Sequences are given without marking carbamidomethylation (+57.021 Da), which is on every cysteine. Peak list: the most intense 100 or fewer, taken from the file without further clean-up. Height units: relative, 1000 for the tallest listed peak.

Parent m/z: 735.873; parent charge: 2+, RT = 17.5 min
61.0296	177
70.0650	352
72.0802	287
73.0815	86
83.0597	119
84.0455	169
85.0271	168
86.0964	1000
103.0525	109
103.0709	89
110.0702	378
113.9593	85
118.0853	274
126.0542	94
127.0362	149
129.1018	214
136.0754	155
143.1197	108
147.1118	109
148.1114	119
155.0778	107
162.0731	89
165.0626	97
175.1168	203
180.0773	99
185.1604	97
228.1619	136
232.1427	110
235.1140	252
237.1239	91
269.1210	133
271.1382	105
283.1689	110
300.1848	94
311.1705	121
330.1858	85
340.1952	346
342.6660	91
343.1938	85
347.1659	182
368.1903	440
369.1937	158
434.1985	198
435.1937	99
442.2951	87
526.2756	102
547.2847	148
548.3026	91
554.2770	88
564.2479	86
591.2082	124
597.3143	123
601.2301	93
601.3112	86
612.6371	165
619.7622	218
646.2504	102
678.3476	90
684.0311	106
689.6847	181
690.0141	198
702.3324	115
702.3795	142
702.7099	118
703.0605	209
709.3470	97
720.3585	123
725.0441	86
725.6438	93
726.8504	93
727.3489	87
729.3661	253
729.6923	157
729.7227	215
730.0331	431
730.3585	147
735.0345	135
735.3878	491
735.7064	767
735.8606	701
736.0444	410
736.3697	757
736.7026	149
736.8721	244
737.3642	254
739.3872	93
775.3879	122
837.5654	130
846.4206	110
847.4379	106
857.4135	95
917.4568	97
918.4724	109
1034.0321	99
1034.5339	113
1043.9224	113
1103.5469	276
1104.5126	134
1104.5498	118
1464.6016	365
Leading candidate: GPGGVWAAEVISN[Deamidated]GR
Chance of being right: 95%
Also possible: n/a
Theoretical neutral mass: 1469.7263 Da; Bonds covered: 11 of 14; Precursor neutral mass: 1469.731 Da; Order not shown by the fragments: G1-P2, E9-V10
Fragment matches:
| m/z | ion |
|---|---|
| 70.0650 | immonium P |
| 72.0802 | immonium V |
| 86.0964 | immonium L/I |
| 155.0778 | b2 |
| 175.1168 | y1 |
| 232.1427 | y2 |
| 269.1210 | b4 |
| 311.1705 | internal-PGGV |
| 340.1952 | a5 |
| 347.1659 | y3 |
| 368.1903 | b5 |
| 369.1937 | b5 M+1 |
| 434.1985 | y4 |
| 526.2756 | a6 |
| 547.2847 | y5 |
| 554.2770 | b6 |
| 678.3476 | b8-H2O |
| 726.8504 | precursor-H2O^2 |
| 727.3489 | precursor-H2O^2 M+1 |
| 735.8606 | precursor^2 |
| 775.3879 | y7 |
| 846.4206 | y8 |
| 917.4568 | y9 |
| 1103.5469 | y10 |
| 1104.5498 | y10 M+1 |

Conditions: Biological source: Capra hircus. Recorded for this sample: strain: Murciano-Granadina; material: mature milk whey; time: full lactation; method: reversed-phase LC-MS/MS, positive mode, Q-TOF. The sample was digested using trypsin.